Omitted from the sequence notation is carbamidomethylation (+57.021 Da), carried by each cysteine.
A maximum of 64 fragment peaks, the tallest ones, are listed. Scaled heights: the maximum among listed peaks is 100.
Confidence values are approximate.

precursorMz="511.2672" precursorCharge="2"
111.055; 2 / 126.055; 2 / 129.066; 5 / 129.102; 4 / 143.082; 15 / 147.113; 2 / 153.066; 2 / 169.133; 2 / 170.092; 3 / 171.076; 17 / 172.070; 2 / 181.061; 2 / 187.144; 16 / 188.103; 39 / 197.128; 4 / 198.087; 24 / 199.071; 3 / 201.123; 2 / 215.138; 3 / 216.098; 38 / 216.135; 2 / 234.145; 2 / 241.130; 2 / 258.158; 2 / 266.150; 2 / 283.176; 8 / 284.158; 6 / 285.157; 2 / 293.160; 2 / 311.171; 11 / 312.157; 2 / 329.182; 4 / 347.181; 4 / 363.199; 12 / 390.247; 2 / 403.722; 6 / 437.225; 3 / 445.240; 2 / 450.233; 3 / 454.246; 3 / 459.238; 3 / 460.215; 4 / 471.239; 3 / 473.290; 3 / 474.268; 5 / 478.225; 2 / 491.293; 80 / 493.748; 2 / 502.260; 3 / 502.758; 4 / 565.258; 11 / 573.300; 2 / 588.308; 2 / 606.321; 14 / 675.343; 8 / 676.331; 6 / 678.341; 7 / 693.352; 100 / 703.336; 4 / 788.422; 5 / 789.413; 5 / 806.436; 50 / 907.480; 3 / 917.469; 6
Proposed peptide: NTISDTRSK
Conf.: 99%
Modifications: none
Chemical formula: C40H72N14O17
Calculated monoisotopic mass: 1020.5200 Da
Intensity explained: 78%
Bonds covered: 8 of 8
Fragment matches:
  129.102 y1-H2O
  147.113 y1
  187.144 int. TI-CO
  188.103 a2
  197.128 int. TI-H2O
  198.087 b2-H2O
  199.071 b2-NH3
  201.123 int. IS
  215.138 int. TI
  216.098 b2
  216.135 y2-H2O
  234.145 y2
  258.158 int. TR
  311.171 b3-H2O
  312.157 b3-NH3
  329.182 b3
  347.181 y6++
  390.247 y3
  403.722 y7++
  445.240 y8-H2O++
  454.246 y8++
  460.215 int. SDTR
  474.268 y4-NH3
  491.293 y4
  502.260 precursor-H2O++
  502.758 precursor-NH3++
  588.308 y5-H2O
  606.321 y5
  675.343 y6-H2O
  676.331 y6-NH3
  693.352 y6
  788.422 y7-H2O
  789.413 y7-NH3
  806.436 y7
  907.480 y8

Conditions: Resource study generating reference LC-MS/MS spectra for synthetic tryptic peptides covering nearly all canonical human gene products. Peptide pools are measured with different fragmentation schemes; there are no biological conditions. The method of fragmentation was HCD. Sample: chemically synthesised peptides.